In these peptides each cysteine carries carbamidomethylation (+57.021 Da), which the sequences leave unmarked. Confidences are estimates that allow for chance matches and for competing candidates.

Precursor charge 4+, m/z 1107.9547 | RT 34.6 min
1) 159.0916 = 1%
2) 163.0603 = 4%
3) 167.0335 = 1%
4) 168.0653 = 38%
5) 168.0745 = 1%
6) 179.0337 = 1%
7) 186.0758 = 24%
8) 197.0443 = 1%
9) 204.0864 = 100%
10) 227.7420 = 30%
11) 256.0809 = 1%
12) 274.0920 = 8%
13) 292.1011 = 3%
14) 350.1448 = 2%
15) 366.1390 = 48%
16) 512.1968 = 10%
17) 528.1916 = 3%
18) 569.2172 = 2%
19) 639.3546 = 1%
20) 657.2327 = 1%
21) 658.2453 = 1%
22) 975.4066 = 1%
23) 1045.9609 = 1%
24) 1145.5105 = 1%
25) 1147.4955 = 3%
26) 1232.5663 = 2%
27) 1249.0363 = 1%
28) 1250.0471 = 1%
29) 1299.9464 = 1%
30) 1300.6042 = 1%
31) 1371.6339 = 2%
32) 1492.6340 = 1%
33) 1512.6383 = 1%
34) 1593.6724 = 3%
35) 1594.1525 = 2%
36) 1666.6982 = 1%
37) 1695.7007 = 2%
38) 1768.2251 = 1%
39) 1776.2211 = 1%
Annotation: nothing assigned
Possible sequences: none found
Neutral mass: 4427.790 Da

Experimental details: Protease: trypsin. Peptide fragmentation: HCD.